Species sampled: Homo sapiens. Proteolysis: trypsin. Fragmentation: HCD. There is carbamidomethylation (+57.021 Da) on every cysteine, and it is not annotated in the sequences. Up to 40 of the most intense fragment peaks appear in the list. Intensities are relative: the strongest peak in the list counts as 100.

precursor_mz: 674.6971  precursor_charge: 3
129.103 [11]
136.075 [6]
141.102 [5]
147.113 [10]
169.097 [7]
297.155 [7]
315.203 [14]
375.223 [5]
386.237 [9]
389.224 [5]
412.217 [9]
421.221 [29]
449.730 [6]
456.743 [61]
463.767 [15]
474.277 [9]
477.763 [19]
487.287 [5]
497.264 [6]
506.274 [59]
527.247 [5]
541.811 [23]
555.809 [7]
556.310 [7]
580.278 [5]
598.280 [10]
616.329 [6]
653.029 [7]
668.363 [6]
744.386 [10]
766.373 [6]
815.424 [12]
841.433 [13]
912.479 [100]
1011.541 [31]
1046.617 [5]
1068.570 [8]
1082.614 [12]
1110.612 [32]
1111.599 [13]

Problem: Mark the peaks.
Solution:
m/z 912.48: y9
m/z 456.74: y9^2
m/z 506.27: b9^2
m/z 1110.61: b10
m/z 1011.54: b9
m/z 421.22: b7^2
m/z 477.76: b8^2
m/z 315.20: y3
m/z 841.43: b7
m/z 1082.61: a10
m/z 815.42: y8
m/z 129.10: y1-H2O
m/z 598.28: internal-PAQETA
m/z 147.11: y1
m/z 744.39: y7
m/z 386.24: y4
m/z 412.22: b7-H2O^2
m/z 1068.57: y11
m/z 556.31: b10^2 13C
m/z 169.10: internal-PA
m/z 555.81: b10^2
m/z 297.16: internal-PAQ
m/z 497.26: b9-H2O^2
m/z 616.33: y6
m/z 141.10: internal-PA-CO
m/z 527.25: internal-PAQET
m/z 1046.62: b10-CH4SO
m/z 487.29: y5

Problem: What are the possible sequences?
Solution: IHRLSSM[Oxidation]LGVPAQETAPAK
Chance of being right: 0.99

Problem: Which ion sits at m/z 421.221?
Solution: m/z 421.221: b7^2, the first 7 residues (IHRLSSM), charge 2+.